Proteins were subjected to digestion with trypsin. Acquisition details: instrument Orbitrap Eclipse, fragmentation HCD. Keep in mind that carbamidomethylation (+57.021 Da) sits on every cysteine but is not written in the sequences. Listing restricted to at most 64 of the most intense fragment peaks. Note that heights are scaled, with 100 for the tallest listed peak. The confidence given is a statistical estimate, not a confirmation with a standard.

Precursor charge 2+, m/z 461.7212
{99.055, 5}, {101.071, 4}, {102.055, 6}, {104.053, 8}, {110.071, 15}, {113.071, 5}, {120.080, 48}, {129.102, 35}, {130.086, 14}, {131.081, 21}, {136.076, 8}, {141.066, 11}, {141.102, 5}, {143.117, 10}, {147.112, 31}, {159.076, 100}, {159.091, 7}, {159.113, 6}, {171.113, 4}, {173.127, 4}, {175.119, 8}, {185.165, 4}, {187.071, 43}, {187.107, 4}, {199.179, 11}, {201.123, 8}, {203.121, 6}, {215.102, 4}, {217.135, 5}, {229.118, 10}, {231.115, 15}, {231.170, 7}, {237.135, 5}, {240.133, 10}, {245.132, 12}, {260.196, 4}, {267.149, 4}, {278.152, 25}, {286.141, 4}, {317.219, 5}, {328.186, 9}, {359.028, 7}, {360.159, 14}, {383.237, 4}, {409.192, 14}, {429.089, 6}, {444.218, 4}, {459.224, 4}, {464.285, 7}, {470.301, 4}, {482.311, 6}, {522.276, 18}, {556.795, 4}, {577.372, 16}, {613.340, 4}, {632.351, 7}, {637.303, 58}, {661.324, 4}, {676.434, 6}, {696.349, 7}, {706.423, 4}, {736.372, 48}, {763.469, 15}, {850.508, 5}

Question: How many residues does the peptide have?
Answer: Its length is 8 residues.

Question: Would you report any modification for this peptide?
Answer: The answer is no.

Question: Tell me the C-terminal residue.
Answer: That is lysine (K).

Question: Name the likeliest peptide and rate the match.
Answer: DAVDLMMK
Est. probability: 0.99

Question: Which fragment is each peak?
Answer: immonium M at 104.053 | y1-H2O at 129.102 | y1-NH3 at 130.086 | int(AV-CO) at 143.117 | y1 at 147.112 | a2 at 159.076 | int(AV) at 171.113 | b2 at 187.071 | int(VD-CO) at 187.107 | int(DL-CO) at 201.123 | int(VD) at 215.102 | int(LM-CO) at 217.135 | int(DL) at 229.118 | int(LM) at 245.132 | y2 at 278.152 | b3 at 286.141 | int(VDL) at 328.186 | int(DLM) at 360.159 | y3 at 409.192 | int(VDLM) at 459.224 | y4 at 522.276 | y5 at 637.303 | y6 at 736.372

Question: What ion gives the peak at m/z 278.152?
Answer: m/z 278.152 represents y2, namely the last 2 residues (MK), charge 1+.

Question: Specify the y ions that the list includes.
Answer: y1, y2, y3, y4, y5 and y6.